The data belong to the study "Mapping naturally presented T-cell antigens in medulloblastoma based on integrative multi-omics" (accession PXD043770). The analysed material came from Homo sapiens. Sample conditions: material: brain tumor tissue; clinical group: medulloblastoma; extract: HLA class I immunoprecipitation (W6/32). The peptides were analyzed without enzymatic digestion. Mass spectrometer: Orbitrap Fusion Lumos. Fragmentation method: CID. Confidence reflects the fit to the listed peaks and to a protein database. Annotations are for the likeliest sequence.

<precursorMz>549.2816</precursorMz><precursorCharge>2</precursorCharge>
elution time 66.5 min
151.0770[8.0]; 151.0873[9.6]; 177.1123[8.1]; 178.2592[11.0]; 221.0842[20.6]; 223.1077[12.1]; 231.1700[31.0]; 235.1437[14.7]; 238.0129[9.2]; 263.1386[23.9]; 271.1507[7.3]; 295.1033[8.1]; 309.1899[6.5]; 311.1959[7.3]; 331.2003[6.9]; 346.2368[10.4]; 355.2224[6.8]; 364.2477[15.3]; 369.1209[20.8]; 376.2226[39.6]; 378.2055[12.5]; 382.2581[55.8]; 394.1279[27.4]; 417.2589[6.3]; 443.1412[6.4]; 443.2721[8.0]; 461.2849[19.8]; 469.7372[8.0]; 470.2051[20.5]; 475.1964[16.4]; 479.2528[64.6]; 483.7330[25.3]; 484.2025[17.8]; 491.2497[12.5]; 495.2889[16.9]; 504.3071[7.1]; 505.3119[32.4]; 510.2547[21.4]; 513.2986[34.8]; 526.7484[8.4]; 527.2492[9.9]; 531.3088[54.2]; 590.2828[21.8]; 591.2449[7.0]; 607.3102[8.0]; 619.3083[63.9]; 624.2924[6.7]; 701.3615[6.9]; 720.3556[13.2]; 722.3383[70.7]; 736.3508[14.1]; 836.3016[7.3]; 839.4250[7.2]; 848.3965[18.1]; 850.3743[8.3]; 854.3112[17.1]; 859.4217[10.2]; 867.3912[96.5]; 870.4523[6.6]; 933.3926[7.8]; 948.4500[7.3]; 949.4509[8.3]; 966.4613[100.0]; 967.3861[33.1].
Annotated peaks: {"y2": 231.1700, "y3": 378.2055, "y4": 479.2528, "y5": 607.3102, "y6": 722.3383, "b2": 263.1386, "b3": 376.2226, "b4": 491.2497, "b5": 619.3083, "b6": 720.3556, "b7": 867.3912, "b8": 966.4613, "y5-NH3": 590.2828, "b8-H2O": 948.4500, "a2": 235.1437, "b8-H2O M+1": 949.4509}
Candidates, best first: {"VYIDQTM(+15.99)VL": "almost certain"}
Mods: oxidation on M7; Molecular formula: C49H80N10O16S; Theoretical neutral mass: 1096.5474 Da; Precursor mass error: +1.1 ppm; Bonds covered: 7 of 8; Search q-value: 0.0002; Source protein: Sterol regulatory element-binding protein cleavage-activating protein (SCAP, Q12770); Taxon: Homo sapiens; Neutral mass: 1096.549 Da